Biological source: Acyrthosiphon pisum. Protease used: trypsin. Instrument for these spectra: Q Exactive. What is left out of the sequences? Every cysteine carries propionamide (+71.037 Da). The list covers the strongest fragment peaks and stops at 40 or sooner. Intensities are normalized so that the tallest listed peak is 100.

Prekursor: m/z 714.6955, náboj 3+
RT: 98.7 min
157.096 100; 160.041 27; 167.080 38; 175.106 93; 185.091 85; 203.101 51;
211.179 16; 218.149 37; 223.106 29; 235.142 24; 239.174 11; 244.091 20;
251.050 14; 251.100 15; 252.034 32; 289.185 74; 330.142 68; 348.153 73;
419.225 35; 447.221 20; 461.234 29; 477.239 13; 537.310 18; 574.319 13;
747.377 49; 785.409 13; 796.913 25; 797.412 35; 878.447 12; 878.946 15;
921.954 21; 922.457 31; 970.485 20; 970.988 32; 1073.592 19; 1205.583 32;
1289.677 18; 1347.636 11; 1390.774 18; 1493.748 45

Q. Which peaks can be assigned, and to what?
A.
218.149  y2 +AK
289.185  y3 +A
461.234  y5 +GD
574.319  y6 +I
1073.592  y10
1289.677  y12 +TD
1493.748  y14 +GF
747.377  y14(2+)
796.913  y15(2+) +V
878.447  y16(2+) +Y
921.954  y17(2+) +S
970.485  y18(2+) +P
203.101  b2 +TT
185.091  b2-18
175.106  a2
157.096  int VG
223.106  int SY-28
244.091  int GDA
251.100  int SY
330.142  int PSY-18
348.153  int PSY
447.221  int PSYV
797.412  y15(2+) iso1
878.946  y16(2+) iso1
922.457  y17(2+) iso1
970.988  y18(2+) iso1

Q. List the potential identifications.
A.
- TTPSYVGFTDTERLIGDAAK (prob. 99%)

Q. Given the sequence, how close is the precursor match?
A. The theoretical m/z is 714.6953, which gives an error of +0.3 ppm.

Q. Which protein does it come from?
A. Heat shock 70 kDa protein cognate 4 (A0A8R2A5A3), residues 38 to 57; the same sequence is also encoded elsewhere (other genes: 1).

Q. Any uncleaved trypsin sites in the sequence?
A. 1 skipped, after R13.

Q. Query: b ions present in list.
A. b2.